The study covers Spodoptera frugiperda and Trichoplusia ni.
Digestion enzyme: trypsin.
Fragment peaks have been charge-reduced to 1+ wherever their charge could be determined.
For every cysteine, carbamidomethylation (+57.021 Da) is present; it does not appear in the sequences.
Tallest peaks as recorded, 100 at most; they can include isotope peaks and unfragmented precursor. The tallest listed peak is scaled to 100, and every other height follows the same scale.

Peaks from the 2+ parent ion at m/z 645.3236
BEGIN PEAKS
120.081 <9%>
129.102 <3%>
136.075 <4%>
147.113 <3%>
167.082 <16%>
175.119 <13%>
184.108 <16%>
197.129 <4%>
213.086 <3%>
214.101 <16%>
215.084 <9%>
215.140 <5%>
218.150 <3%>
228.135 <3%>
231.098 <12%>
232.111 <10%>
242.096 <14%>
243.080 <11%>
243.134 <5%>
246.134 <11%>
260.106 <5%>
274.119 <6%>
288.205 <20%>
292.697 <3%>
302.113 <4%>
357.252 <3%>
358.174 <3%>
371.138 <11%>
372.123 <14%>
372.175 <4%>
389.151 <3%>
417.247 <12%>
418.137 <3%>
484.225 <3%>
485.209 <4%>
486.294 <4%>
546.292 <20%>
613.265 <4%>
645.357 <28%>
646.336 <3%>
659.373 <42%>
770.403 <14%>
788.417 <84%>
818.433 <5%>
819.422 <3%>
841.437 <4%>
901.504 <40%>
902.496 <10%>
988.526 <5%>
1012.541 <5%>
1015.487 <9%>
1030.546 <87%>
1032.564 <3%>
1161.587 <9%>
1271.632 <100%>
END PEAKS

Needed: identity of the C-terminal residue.
Arginine (R)

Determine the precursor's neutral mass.
1288.633 Da. Working: subtract the proton mass 1.00728 from the m/z, then multiply by 2.

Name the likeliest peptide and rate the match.
QMEIELEELR [99%]

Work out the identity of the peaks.
| m/z | ion |
|---|---|
| 1030.546 | y8 |
| 788.417 | y6 |
| 659.373 | y5 |
| 901.504 | y7 |
| 288.205 | y2 |
| 546.292 | y4 |
| 770.403 | y6-H2O |
| 242.096 | b2-H2O |
| 372.123 | b3-NH3 |
| 175.119 | y1 |
| 417.247 | y3 |
| 243.080 | b2-NH3 |
| 371.138 | b3-H2O |
| 232.111 | a2 |
| 1161.587 | y9 |
| 1012.541 | y8-H2O |
| 243.134 | internal EI |
| 215.140 | internal EI-CO |
| 260.106 | b2 |
| 485.209 | b4-NH3 |
| 613.265 | b5-H2O |
| 484.225 | b4-H2O |
| 389.151 | b3 |

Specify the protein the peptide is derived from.
non-specific serine/threonine protein kinase (LOC118276640, A0A9R0DZ51, Spodoptera frugiperda), residues 819 to 828; number of other genes with the same peptide: 2.

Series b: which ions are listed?
b2 and b3.

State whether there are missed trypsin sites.
No missed sites.